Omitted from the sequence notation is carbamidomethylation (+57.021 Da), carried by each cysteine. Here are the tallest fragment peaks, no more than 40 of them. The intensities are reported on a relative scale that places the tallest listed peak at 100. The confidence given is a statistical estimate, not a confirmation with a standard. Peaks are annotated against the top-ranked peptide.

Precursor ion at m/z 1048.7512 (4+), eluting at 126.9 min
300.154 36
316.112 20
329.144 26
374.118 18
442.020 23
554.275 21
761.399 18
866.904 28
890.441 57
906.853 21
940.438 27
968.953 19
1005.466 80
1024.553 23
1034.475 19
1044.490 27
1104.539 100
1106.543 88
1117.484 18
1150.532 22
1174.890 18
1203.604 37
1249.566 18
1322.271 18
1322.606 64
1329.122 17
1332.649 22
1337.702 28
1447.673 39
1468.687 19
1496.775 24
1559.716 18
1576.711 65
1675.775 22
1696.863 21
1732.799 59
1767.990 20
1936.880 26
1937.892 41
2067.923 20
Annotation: y6 at 761.399, y7 at 890.441, y8 at 1005.466, y9 at 1104.539, y10 at 1203.604, y11 at 1332.649, y12 at 1447.673, y13 at 1576.711, y14 at 1675.775, y15 at 1732.799, y15^2 at 866.904, y16^2 at 940.438, y17 at 1936.880, y17^2 at 968.953, y18 at 2067.923, y18^2 at 1034.475, y37^3 at 1322.606, precursor-17^4 at 1044.490, internal IGE at 300.154, internal GEE at 316.112, internal EAQ at 329.144, internal EDE at 374.118, y17 isotope at 1937.892
Interpretation: LIGEEEAQTSAGR(+0.98)PAALAQTEMGFGVEDEVVDEDEELKK [85%]
Modifications: citrullination on R13 | Chemical formula: C177H283N45O70S | Monoisotopic mass: 4190.9689 Da | Error: +1.6 ppm | Backbone bonds with an ion: 14 of 38 | Source protein: ubiquitinyl hydrolase 1 (ATXN3, A0A671W4T9) | Observed mass: 4190.976 Da

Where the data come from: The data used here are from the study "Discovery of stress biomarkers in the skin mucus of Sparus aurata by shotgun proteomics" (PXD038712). The analysed material came from Sparus aurata. Experimental condition: material: skin mucus; treatment: hypoxia. Peptides were produced with trypsin as the protease. The mass spectrometer was Q Exactive.